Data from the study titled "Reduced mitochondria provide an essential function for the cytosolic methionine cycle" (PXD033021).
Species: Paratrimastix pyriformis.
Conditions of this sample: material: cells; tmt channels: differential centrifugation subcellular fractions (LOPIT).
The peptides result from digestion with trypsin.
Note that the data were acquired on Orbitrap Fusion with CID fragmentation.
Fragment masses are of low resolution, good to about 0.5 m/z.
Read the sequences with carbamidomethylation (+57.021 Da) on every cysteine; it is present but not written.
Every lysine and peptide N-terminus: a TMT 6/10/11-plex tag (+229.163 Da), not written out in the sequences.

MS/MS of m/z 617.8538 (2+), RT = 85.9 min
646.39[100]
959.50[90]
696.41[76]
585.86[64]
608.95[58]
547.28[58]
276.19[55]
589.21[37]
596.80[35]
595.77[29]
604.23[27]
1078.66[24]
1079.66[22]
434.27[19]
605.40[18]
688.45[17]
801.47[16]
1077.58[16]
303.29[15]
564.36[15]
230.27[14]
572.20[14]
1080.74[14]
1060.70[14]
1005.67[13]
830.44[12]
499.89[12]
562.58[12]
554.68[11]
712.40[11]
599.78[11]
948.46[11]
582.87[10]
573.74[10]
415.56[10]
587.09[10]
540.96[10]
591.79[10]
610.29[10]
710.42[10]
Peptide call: GFLVPSETR
Conf.: very high, 99%
Modified residues: only the fixed ones | Chemical formula: C53[13C]4H92N13[15N]O16 | Precursor neutral mass: 1233.693 Da
Ions assigned:
646.39[100] "b4"
959.50[90] "b7"
696.41[76] "unassigned"
585.86[64] "unassigned"
608.95[58] "precursor-H2O(2+)"
547.28[58] "b3"
276.19[55] "y2"
589.21[37] "y5"
596.80[35] "unassigned"
595.77[29] "unassigned"
604.23[27] "unassigned"
1078.66[24] "unassigned"
1079.66[22] "unassigned"
434.27[19] "b2"
605.40[18] "unassigned"
688.45[17] "y6"
801.47[16] "y7"
1077.58[16] "unassigned"
303.29[15] "unassigned"
564.36[15] "unassigned"
230.27[14] "unassigned"
572.20[14] "unassigned"
1080.74[14] "unassigned"
1060.70[14] "b8"
1005.67[13] "unassigned"
830.44[12] "b6"
499.89[12] "unassigned"
562.58[12] "unassigned"
554.68[11] "unassigned"
712.40[11] "unassigned"
599.78[11] "unassigned"
948.46[11] "y8"
582.87[10] "unassigned"
573.74[10] "unassigned"
415.56[10] "unassigned"
587.09[10] "unassigned"
540.96[10] "unassigned"
591.79[10] "unassigned"
610.29[10] "unassigned"
710.42[10] "unassigned"